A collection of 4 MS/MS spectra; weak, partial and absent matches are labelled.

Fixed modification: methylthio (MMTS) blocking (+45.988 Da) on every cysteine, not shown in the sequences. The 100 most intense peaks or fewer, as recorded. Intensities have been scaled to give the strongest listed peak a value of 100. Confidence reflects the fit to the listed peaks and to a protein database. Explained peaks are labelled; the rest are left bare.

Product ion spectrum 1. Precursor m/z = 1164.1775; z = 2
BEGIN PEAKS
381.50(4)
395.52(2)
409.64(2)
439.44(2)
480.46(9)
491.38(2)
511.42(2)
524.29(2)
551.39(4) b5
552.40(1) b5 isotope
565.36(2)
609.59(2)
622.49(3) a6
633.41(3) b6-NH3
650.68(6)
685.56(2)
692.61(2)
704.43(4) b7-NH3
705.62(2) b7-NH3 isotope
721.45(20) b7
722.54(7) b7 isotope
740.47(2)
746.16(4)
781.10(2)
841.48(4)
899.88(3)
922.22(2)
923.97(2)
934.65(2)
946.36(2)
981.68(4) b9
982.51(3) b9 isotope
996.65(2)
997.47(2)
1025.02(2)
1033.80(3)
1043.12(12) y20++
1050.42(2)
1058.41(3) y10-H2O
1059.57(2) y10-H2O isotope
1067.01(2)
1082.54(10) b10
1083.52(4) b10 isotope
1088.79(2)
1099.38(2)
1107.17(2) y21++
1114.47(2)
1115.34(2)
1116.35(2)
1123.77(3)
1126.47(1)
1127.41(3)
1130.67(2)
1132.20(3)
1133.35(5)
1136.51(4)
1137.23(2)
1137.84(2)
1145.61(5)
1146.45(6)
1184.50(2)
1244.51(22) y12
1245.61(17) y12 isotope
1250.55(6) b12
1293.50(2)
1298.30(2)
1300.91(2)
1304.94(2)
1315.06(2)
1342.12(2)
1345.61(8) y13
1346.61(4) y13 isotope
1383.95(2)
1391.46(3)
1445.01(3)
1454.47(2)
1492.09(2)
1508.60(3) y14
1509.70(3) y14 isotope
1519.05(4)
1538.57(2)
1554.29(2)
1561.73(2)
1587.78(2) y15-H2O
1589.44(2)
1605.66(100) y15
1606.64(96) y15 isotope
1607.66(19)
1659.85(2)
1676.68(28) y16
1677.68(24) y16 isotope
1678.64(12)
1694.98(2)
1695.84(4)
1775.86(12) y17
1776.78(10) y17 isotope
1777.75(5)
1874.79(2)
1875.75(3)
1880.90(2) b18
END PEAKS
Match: LKPIVVAPYTPAPTFVSVTTPK selected as M+1 (prob. 99%)

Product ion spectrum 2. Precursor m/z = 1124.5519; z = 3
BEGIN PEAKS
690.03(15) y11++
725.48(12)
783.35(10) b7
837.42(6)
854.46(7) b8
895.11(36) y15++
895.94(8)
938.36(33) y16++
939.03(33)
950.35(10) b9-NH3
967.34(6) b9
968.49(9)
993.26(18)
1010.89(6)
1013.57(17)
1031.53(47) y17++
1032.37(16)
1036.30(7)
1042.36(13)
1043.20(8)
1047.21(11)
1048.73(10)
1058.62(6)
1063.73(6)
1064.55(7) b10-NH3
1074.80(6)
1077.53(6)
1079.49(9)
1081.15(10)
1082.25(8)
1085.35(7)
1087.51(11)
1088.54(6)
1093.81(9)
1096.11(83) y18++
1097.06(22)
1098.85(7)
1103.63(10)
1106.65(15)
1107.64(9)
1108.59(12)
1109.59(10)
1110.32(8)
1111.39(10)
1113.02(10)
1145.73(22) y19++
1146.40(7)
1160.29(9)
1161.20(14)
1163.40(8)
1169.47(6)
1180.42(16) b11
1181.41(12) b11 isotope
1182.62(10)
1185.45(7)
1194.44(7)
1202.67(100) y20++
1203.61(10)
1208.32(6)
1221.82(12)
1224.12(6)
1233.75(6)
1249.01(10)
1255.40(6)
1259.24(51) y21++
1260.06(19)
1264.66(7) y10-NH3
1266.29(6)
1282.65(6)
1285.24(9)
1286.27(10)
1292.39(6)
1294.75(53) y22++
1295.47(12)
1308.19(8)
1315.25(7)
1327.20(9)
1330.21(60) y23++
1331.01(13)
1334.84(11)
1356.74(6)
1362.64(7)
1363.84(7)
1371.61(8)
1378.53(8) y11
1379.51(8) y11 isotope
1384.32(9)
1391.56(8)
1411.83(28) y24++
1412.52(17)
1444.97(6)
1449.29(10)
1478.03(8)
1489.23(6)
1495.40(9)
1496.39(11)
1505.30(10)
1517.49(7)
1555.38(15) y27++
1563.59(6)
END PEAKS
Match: NFTDAYAALNVEWSPEIAPIMQNLQHEIR selected as M+1 (prob. 80%); or N[+0.9840]FTDAYAALNVEWSPEIAPIMQNLQHEIR (prob. 5%)

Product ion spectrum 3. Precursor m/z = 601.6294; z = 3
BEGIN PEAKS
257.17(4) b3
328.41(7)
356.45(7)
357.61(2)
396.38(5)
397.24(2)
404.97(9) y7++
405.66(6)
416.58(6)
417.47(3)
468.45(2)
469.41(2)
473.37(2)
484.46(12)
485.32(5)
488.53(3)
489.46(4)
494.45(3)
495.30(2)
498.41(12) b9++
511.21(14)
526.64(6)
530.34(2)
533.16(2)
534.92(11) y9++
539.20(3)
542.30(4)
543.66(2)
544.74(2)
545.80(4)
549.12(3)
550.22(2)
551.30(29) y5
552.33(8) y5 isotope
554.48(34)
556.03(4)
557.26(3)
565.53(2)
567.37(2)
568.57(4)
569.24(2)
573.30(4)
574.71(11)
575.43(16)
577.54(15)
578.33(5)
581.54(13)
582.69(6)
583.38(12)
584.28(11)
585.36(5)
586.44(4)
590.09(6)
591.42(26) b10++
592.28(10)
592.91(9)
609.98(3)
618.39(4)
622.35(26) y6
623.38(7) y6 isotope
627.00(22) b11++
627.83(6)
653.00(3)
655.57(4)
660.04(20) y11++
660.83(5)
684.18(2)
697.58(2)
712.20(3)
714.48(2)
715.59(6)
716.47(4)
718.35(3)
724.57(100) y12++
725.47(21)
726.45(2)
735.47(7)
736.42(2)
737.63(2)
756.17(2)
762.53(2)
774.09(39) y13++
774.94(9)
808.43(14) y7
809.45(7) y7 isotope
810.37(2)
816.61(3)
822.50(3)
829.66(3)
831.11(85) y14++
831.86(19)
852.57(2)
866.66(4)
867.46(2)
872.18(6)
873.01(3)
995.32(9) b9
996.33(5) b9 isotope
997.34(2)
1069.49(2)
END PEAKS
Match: AANVEVEPYWAGLFSK + a sodium ion in place of a proton (+21.982 Da) (site open) (prob. 90%)

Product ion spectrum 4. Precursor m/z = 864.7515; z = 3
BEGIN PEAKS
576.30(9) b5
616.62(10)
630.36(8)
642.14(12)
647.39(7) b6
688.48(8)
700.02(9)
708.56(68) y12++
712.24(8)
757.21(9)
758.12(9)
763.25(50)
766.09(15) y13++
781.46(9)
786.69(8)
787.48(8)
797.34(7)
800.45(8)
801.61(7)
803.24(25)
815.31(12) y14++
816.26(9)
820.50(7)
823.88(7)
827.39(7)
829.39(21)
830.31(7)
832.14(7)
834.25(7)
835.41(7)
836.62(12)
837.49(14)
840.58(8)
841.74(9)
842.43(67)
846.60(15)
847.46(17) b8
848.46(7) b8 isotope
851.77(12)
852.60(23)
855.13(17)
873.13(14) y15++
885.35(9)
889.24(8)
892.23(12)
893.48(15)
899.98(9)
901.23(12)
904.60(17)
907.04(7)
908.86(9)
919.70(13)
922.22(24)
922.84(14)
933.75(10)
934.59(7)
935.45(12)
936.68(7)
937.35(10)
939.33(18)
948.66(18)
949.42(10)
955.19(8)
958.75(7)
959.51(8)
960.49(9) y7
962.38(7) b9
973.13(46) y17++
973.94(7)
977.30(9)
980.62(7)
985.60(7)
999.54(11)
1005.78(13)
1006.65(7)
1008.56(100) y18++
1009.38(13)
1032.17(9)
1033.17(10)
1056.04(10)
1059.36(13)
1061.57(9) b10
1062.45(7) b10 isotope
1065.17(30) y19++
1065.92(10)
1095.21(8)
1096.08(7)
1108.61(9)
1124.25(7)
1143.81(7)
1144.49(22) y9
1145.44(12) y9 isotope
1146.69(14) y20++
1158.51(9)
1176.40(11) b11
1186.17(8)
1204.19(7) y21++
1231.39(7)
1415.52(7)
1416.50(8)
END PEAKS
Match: SPDYIATVDVDPSSPSYMQIIHR selected as M+1 (prob. 99%)

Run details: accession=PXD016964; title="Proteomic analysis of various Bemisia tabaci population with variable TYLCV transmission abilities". Taxon: Bemisia tabaci. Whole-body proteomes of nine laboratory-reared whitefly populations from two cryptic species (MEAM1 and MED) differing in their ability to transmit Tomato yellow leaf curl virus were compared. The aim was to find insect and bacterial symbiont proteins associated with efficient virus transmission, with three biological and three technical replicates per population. Experimental condition: material: whole adult insects; medium: cotton seedlings. Peptides were generated by digestion with trypsin. Mass spectrometer: LTQ Orbitrap Velos. Fragment tolerance: 0.5 m/z.